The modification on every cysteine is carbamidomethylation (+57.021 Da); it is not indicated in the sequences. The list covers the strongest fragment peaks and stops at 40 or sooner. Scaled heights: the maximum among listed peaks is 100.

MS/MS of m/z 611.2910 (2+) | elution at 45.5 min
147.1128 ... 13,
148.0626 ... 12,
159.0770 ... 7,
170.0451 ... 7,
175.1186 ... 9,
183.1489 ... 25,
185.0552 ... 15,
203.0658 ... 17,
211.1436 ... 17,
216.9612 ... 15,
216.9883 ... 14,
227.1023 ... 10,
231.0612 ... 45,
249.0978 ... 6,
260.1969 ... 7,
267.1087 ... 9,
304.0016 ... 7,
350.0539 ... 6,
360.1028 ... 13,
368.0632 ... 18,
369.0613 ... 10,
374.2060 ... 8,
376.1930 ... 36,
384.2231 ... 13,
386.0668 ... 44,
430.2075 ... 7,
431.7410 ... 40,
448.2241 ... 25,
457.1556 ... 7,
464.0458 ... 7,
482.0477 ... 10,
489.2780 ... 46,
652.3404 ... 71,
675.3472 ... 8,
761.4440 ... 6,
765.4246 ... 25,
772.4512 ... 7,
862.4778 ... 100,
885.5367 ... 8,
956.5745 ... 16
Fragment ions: 862.4778 is y7, 652.3404 is y5, 489.2780 is y4, 231.0612 is b2, 431.7410 is y7++, 376.1930 is y3, 183.1489 is int(PL-CO), 765.4246 is y6, 211.1436 is int(PL), 203.0658 is a2, 360.1028 is b3, 227.1023 is int(EP), 175.1186 is y1, 374.2060 is y6-H2O++, 457.1556 is b4
Putative peptide: DDEPLYISNR - 99%
Mass error: +0.1 ppm; Explained intensity: 61%; Backbone bonds with an ion: 7 of 9; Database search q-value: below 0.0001; From protein: Neurofascin (NFASC, A0A3Q1MFX0); Position in protein: 655-664; Observed mass: 1220.567 Da

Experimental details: This sample is of Bos taurus origin. Recorded for this sample: material: hypothalamic arcuate nucleus. Digestion enzyme: trypsin. Instrument: Q Exactive HF; fragmentation: HCD.